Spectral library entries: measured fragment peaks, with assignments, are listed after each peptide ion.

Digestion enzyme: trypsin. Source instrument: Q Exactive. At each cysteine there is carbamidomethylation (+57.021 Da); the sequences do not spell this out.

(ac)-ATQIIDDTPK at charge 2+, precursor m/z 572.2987
(86.097 10000) (imm(L/I))
(101.071 1204) (imm(Q))
(114.091 1555)
(115.068 862)
(120.081 1719)
(129.102 3477) (y1-18)
(130.085 715) (y1-17)
(136.076 1743)
(143.118 865)
(147.112 1219) (y1)
(155.082 703)
(157.100 662)
(167.126 2981)
(171.090 855)
(173.092 581)
(173.095 599)
(173.129 1132)
(175.119 2197)
(187.145 2561)
(197.106 1444)
(198.089 537)
(201.123 1123)
(203.103 839)
(210.149 1870)
(212.103 1271)
(215.126 2832)
(219.136 643)
(226.156 708) (y2-18)
(228.158 1174)
(230.113 2034)
(237.156 585)
(242.143 735)
(244.165 3142) (y2)
(312.228 754)
(325.150 1646) (b3-18)
(330.239 1722)
(337.212 2419)
(341.242 680)
(343.161 553) (b3)
(345.212 1000) (y3)
(355.222 1078)
(358.270 2089)
(416.249 718)
(422.264 909)
(456.245 580) (b4)
(460.241 687) (y4)
(468.307 1095)
(499.299 525)
(553.360 2355)
(575.267 939) (y5)
(579.325 1685)
(597.336 552)
(630.340 1378)
(670.340 555) (y6-18)
(688.351 2844) (y6)
(726.395 1351)
(801.436 2006) (y7)
(818.418 1177)
(827.441 1081)
(931.502 662)
(942.467 1401)
(952.460 536)
(1029.497 1194)
(1141.494 643)
Estimated probability: 99%

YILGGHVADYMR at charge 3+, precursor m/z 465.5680
(101.069 396)
(120.081 1285)
(129.101 1071)
(130.085 352)
(133.086 326)
(136.075 10000) (imm(Y))
(143.118 498)
(147.113 343)
(158.093 439) (y1-17)
(167.091 896) (int(GH-28))
(173.128 245)
(175.119 1895) (y1)
(185.165 254)
(195.088 703) (int(GH))
(199.181 454) (int(IL-28))
(201.122 798)
(210.149 4336)
(215.139 254)
(219.095 440)
(219.135 2383)
(223.154 356)
(224.114 524)
(227.176 258) (int(IL))
(228.159 1006)
(234.099 406)
(237.092 598)
(237.135 345) (int(HV))
(240.134 300)
(249.160 5298) (a2)
(252.109 1764) (int(GGH))
(255.134 270)
(255.170 1504)
(257.102 379)
(272.172 867)
(277.155 647) (b2)
(289.134 256) (y2-17)
(323.183 264)
(337.212 4075)
(351.177 641) (int(GGHV))
(354.239 2668)
(361.024 260)
(365.193 1382) (int(LGGH))
(366.248 435)
(382.234 3008)
(419.241 249)
(422.210 371)
(436.267 922)
(448.279 242)
(469.223 2927) (y3)
(511.324 307)
(517.153 287)
(532.388 334)
(550.768 273) (y10-18^2)
(566.312 300)
(584.250 1011) (y4)
(586.359 273)
(655.287 5806) (y5)
(676.375 336)
(701.393 314)
(754.355 4985) (y6)
(891.414 1534) (y7)
(948.437 874) (y8)
(1005.457 2716) (y9)
(1118.541 1743) (y10)
Estimated probability: 99%